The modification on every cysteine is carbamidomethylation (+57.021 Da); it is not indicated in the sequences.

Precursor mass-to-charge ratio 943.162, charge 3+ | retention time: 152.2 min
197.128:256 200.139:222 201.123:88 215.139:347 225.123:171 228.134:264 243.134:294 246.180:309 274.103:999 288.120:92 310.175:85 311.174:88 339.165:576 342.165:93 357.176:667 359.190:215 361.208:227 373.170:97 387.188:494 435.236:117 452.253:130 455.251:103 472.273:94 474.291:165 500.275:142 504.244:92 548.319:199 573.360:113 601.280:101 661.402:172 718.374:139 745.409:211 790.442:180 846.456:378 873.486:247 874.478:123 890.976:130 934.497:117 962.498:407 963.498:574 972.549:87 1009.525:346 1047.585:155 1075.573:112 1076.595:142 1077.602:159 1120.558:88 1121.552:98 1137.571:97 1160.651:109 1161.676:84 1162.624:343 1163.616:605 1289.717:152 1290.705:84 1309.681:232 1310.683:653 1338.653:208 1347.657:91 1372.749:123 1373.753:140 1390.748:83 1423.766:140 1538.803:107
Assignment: SGEILPLSHILETVSNQYTGDVIDVK 99%
Molecular formula: C125H203N31O43; Share of listed intensity explained: 40%; Observed mass: 2826.464 Da
Ions assigned: [(274.103, "b3"), (387.188, "b4"), (846.456, "y8"), (1009.525, "y9"), (246.180, "y2"), (361.208, "y3"), (359.190, "a4"), (745.409, "y7"), (1338.653, "y12"), (548.319, "int PLSHI"), (661.402, "int PLSHIL"), (474.291, "y4"), (1047.585, "b10"), (1289.717, "b12"), (500.275, "b5"), (1373.753, "b13-H2O 13C"), (1372.749, "b13-H2O"), (934.497, "b9"), (435.236, "int PLSH"), (573.360, "y5"), (1121.552, "y10-NH3 13C"), (373.170, "int TGDV"), (1137.571, "y10"), (472.273, "a5"), (1120.558, "y10-NH3"), (1390.748, "b13")]

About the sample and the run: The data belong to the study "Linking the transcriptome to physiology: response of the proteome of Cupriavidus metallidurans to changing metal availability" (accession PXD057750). The biological source of the sample is Cupriavidus metallidurans CH34. Experimental condition: medium: Tris-buffered mineral salt medium with sodium gluconate. The protease used was trypsin. Mass spectrometer: Orbitrap Exploris 480. Fragmentation method: HCD.